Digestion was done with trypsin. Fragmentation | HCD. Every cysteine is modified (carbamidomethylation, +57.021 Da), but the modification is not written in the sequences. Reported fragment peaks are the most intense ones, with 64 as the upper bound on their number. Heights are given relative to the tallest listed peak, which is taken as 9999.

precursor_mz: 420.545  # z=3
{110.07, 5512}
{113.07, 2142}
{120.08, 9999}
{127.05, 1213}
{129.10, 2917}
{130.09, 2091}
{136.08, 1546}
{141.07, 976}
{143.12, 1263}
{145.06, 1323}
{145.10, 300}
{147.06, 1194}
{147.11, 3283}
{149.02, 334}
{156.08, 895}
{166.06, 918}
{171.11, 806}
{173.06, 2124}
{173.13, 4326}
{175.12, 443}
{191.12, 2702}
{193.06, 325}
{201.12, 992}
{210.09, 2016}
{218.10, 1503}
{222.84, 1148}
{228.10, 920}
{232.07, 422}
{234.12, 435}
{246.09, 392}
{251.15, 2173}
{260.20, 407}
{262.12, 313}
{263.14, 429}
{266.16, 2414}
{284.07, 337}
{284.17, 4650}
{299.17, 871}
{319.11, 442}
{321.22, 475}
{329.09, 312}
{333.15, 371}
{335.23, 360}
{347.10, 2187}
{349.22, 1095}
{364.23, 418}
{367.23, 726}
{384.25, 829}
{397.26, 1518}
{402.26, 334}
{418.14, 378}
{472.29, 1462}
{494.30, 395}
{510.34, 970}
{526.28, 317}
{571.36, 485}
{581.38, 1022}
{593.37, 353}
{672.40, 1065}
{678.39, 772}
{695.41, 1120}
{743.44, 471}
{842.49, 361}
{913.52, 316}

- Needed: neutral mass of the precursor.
  1258.613 Da, i.e. (m/z − 1.00728) × 3.

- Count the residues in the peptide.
  A total of 11 residues.

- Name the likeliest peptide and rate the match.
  {"[Carbamyl]-DGMAFNALIHK": "99%"}

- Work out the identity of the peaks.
  120.08  F immonium
110.07  H immonium
284.17  y2
147.11  y1
129.10  y1-H2O
266.16  y2-H2O
347.10  b3
251.15  internal-IH
130.09  y1-NH3
397.26  y3
695.41  y6
581.38  y5
510.34  y4
299.17  internal-NAL
678.39  y6-NH3
319.11  a3
234.12  internal-FN-CO
364.23  internal-LIH
418.14  b4
333.15  internal-AFN
842.49  y7
913.52  y8
262.12  internal-FN
329.09  b3-H2O

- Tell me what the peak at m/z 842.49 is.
  m/z 842.49 is assigned as y7, that is, the last 7 residues (FNALIHK), charge 1+.